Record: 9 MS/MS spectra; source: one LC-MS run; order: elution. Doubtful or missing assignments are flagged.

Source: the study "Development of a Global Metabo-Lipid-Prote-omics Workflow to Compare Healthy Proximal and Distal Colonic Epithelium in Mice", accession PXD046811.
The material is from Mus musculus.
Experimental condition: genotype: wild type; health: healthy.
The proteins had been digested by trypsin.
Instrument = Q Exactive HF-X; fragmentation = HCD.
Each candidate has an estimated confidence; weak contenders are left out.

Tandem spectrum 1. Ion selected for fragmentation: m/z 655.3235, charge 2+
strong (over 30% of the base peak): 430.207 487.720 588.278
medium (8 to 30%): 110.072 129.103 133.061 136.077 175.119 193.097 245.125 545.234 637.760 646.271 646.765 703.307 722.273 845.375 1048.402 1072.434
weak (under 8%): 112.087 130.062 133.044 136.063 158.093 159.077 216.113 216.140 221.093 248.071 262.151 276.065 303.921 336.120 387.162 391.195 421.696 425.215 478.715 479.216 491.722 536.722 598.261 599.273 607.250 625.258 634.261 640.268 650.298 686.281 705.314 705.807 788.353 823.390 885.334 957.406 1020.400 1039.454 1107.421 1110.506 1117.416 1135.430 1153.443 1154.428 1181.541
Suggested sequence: KAASEYENEIR
How sure: probable, 90%
Modifications: none
Cleavages seen: 5 of 10
Taxon: Mus musculus
Order taken from the database: S4-E5, Y6-I10
Fragment ions: 175.119 is y1; 823.390 is y6; 1039.454 is y8; 1110.506 is y9; 1181.541 is y10; 158.093 is y1-17; 112.087 is immonium R-17; 136.077 is immonium Y
Likely interfering peptide: GYDDRDYYSR/2 at m/z 655.28, with 221.093 is b2; 262.151 is y2; 336.120 is b3; 425.215 is y3; 588.278 is y4; 607.250 is b5; 703.307 is y5; 722.273 is b6; 885.334 is b7; 1048.402 is b8; 1135.430 is b9

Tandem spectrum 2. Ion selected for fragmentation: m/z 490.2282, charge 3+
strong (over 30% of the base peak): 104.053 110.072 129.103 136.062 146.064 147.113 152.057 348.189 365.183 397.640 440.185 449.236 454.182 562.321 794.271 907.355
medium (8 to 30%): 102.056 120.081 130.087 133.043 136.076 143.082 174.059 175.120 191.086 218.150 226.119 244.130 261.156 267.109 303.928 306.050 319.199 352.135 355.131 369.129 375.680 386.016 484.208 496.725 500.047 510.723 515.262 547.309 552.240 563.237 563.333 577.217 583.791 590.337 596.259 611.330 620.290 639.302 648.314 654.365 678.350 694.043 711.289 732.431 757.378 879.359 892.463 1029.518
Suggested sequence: (ac)-MEHHC(cam)GLITSNK
How sure: secure, 99%
Modifications: acetylation on the N-terminus and carbamidomethylation on C5
Cleavages seen: 11 of 11
Taxon: Mus musculus
Order taken from the database: none
Fragment ions: 147.113 is y1; 261.156 is y2; 348.189 is y3; 449.236 is y4; 562.321 is y5; 732.431 is y7; 892.463 is y8; 1029.518 is y9; 515.262 is y9^2+; 583.791 is y10^2+; 648.314 is y11^2+; 174.059 is b1; 577.217 is b4; 369.129 is b5^2+; 794.271 is b6; 397.640 is b6^2+; 907.355 is b7; 454.182 is b7^2+; 510.723 is b8^2+; 129.103 is y1-18; 130.087 is y1-17; 244.130 is y2-17; 639.302 is y11-18^2+; 552.240 is b9-18^2+; 146.064 is a1; 879.359 is a7; 267.109 is internal EH; 102.056 is immonium E; 104.053 is immonium M; 110.072 is immonium H; 133.043 is immonium C(cam)

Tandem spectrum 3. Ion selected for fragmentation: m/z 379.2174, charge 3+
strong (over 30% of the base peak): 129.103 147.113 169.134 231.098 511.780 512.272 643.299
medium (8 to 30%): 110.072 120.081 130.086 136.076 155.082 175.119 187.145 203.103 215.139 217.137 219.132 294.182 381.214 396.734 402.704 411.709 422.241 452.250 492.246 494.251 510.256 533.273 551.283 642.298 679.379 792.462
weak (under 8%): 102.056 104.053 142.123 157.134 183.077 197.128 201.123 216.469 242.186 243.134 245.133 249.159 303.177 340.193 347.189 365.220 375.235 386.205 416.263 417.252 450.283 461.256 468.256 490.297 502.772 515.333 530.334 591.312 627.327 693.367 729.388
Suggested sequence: ITEIKEGAFK
How sure: secure, 99%
Modifications: none
Cleavages seen: 9 of 9
Taxon: Mus musculus
Order taken from the database: none
Fragment ions: 147.113 is y1; 294.182 is y2; 365.220 is y3; 422.241 is y4; 551.283 is y5; 679.379 is y6; 340.193 is y6^2+; 792.462 is y7; 396.734 is y7^2+; 461.256 is y8^2+; 511.780 is y9^2+; 215.139 is b2; 129.103 is y1-18; 130.086 is y1-17; 533.273 is y5-18; 452.250 is y8-18^2+; 502.772 is y9-18^2+; 197.128 is b2-18; 187.145 is a2; 386.205 is internal KEGA; 102.056 is immonium E; 120.081 is immonium F

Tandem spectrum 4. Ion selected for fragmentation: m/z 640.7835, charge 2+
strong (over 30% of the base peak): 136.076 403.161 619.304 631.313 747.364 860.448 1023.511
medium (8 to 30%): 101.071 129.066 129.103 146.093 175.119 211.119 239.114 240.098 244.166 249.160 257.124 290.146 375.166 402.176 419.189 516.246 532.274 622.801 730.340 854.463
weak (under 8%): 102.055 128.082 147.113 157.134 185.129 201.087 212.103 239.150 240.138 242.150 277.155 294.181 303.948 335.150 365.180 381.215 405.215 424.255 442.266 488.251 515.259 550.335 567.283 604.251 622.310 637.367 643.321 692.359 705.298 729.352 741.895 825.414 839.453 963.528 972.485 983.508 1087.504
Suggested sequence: ALEDFTGPDC(cam)R
How sure: probable, 90%
Modifications: carbamidomethylation on C10
Cleavages seen: 5 of 10
Taxon: Mus musculus
Order taken from the database: A1-L2, E3-F5, G7-D9
Fragment ions: 175.119 is y1; 335.150 is y2; 604.251 is y5; 705.298 is y6; 185.129 is b2; 157.134 is a2; 102.055 is immonium E
Likely interfering peptide: QQYLQSIEDR/2 at m/z 640.32, with 257.124 is b2; 290.146 is y2; 419.189 is y3; 532.274 is y4; 619.304 is y5; 747.364 is y6; 860.448 is y7; 1023.511 is y8

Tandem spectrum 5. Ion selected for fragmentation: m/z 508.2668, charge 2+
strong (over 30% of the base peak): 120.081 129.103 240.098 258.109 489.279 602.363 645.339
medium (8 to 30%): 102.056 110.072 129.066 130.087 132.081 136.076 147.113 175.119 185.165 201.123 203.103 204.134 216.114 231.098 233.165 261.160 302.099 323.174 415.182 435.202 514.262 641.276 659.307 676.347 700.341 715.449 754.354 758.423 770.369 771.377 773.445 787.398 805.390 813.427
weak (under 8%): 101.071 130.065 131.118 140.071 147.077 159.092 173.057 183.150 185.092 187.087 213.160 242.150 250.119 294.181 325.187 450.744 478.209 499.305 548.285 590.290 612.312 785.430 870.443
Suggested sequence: EQIPLMER
How sure: secure, 98%
Modifications: none
Cleavages seen: 5 of 7
Taxon: Mus musculus
Order taken from the database: E1-Q2, M6-E7
Fragment ions: 175.119 is y1; 435.202 is y3; 548.285 is y4; 645.339 is y5; 323.174 is y5^2+; 758.423 is y6; 258.109 is b2; 240.098 is b2-18; 102.056 is a1; 101.071 is immonium Q

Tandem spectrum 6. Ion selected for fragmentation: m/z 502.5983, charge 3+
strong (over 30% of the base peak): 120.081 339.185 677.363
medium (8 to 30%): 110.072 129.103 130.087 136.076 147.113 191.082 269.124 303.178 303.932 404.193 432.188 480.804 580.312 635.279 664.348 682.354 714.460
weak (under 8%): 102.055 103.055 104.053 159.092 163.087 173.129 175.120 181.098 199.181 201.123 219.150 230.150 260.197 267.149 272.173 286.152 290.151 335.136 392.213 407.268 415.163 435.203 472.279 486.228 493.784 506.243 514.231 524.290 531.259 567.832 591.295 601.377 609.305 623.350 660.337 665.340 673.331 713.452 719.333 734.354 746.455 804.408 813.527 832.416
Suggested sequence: TKFFGTFPGNYVK
How sure: secure, 99%
Modifications: none
Cleavages seen: 6 of 12
Taxon: Mus musculus
Order taken from the database: T1-K2, G5-T6, G9-V12
Fragment ions: 147.113 is y1; 580.312 is y5; 677.363 is y6; 339.185 is y6^2+; 230.150 is b2; 524.290 is b4; 682.354 is b6; 129.103 is y1-18; 130.087 is y1-17; 660.337 is y6-17; 664.348 is b6-18; 269.124 is internal PGN; 335.136 is internal GNY; 432.188 is internal PGNY; 531.259 is internal PGNYV; 120.081 is immonium F; 136.076 is immonium Y

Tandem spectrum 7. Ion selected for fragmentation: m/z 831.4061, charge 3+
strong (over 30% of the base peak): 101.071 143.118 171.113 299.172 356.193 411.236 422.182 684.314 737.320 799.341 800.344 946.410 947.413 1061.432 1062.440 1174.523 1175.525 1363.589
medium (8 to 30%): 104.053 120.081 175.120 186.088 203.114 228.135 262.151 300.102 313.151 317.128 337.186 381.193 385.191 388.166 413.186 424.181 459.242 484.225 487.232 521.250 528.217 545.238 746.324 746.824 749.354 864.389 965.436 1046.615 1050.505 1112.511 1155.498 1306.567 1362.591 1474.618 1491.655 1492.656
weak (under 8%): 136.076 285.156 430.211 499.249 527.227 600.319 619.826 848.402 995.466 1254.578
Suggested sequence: VGTGPVRLEDVDAAFTDTDC(cam)VVR
How sure: probable, 90%
Modifications: carbamidomethylation on C20
Cleavages seen: 6 of 22
Taxon: Mus musculus
Order taken from the database: V1-D12, T18-V22
Fragment ions: 175.120 is y1; 749.354 is y6; 864.389 is y7; 965.436 is y8; 1112.511 is y9; 1254.578 is y11; 619.826 is b12^2+; 424.181 is y7-17^2+; 120.081 is immonium F
Likely interfering peptide: AVQGMLDFDYVC(cam)SR/2 at m/z 830.88, with 171.113 is b2; 262.151 is y2; 299.172 is b3; 356.193 is b4; 422.182 is y3; 487.232 is b5; 521.250 is y4; 600.319 is b6; 684.314 is y5; 799.341 is y6; 946.410 is y7; 1061.432 is y8; 1174.523 is y9; 1362.591 is y11

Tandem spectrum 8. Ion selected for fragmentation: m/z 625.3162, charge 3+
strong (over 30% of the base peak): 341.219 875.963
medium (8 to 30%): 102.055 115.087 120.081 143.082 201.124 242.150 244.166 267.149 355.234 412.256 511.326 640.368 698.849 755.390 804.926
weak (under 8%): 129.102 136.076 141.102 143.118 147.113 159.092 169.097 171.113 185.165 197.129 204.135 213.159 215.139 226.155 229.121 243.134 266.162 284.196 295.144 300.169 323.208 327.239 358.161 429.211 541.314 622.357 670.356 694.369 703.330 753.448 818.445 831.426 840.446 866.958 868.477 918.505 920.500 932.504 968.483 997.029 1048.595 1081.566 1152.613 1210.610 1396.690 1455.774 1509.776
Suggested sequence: FFGILYENC(cam)YHILGK
How sure: uncertain, 55%
Other candidates: SLWTQKSENESLPEPK at M+1 (outside chance, 5%); none of these (uncertain, 40%)
Fragment ions (best match): 147.113 is y1; 204.135 is y2; 295.144 is b2; 129.102 is y1-18; 267.149 is a2; 102.055 is immonium E; 120.081 is immonium F; 136.076 is immonium Y

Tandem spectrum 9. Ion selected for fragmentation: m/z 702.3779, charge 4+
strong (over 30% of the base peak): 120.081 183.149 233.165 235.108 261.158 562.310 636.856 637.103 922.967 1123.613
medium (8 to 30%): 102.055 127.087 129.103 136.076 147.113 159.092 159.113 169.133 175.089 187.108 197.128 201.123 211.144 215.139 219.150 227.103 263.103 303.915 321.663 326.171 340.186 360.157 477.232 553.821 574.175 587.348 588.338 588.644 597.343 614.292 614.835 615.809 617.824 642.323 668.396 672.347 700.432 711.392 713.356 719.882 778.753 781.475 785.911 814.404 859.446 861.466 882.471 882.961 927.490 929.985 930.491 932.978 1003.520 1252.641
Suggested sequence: DFPLESIKLPEVSVEPVLTVHSENK
How sure: secure, 99%
Modifications: none
Cleavages seen: 15 of 24
Taxon: Mus musculus
Order taken from the database: D1-F2, E5-K8, P10-V12, S13-V14, P16-V17, S22-E23
Fragment ions: 147.113 is y1; 261.158 is y2; 477.232 is y4; 614.292 is y5; 713.356 is y6; 814.404 is y7; 927.490 is y8; 1123.613 is y10; 562.310 is y10^2+; 1252.641 is y11; 719.882 is y13^2+; 882.471 is y16^2+; 588.644 is y16^3+; 778.753 is y21^3+; 636.856 is y23^4+; 263.103 is b2; 360.157 is b3; 930.491 is b8; 129.103 is y1-18; 617.824 is y11-18^2+; 929.985 is y17-18^2+; 235.108 is a2; 159.113 is internal VS-28; 169.133 is internal PV-28; 183.149 is internal PL-28; 187.108 is internal VS; 197.128 is internal PV; 201.123 is internal SI; 211.144 is internal PL; 215.139 is internal LT; 227.103 is internal PE; 326.171 is internal PEV; 340.186 is internal PLE; 668.396 is internal PLESIK; 102.055 is immonium E; 120.081 is immonium F; 637.103 is y23^4+ 13C